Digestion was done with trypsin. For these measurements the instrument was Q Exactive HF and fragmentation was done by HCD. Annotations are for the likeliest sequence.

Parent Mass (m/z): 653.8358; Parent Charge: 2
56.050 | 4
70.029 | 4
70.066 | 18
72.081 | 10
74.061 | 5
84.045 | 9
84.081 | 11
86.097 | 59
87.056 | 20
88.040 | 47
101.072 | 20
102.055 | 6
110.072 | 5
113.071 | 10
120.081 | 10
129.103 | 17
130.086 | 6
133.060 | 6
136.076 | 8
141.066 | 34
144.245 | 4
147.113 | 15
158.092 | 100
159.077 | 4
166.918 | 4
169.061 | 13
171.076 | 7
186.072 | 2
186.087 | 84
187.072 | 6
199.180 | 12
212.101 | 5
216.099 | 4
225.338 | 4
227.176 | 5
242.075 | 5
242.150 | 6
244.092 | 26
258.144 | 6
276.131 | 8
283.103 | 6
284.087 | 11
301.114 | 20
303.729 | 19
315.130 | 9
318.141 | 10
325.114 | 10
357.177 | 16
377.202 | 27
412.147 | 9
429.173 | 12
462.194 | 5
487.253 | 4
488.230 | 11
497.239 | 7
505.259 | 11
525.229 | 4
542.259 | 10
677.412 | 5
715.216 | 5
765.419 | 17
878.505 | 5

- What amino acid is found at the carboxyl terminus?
  Lysine, written K.

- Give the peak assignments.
  y1 +K 147.113
y3 +TE 377.202
y4 +Q 505.259
y6 +IF 765.419
y7 +L 878.505
b2 +NA 186.087
b3 +D 301.114
b4 +Q 429.173
b5 +L 542.259
y1-H2O 129.103
y1-NH3 130.086
y2-H2O 258.144
y4-H2O 487.253
y4-NH3 488.230
b2-NH3 169.061
b3-H2O 283.103
b3-NH3 284.087
b4-NH3 412.147
b5-NH3 525.229
a1 87.056
a2 158.092
int AD-CO 159.077
int AD 187.072
int LI-CO 199.180
int DQ-CO 216.099
int LI 227.176
int QL 242.150
int DQ 244.092
int ADQ 315.130
int DQL 357.177
imm. T 74.061
imm. E-H2O 84.045
imm. K-NH3 84.081
imm. L/I 86.097
imm. D 88.040
imm. Q 101.072
imm. E 102.055
imm. F 120.081

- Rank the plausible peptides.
  1) NADQLIFQTEK (confident, 99%)

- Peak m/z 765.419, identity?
  m/z: 765.419 | Ion: y6 | Description: the last 6 residues (IFQTEK), charge 1+

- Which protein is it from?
  Chaperone protein DnaK (dnaK, A0ABN9YJH5), residues 509 to 519.

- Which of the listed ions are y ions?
  y1, y3, y4, y6 and y7.

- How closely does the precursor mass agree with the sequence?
  From the calculated m/z, 653.8355, an error of +0.4 ppm follows.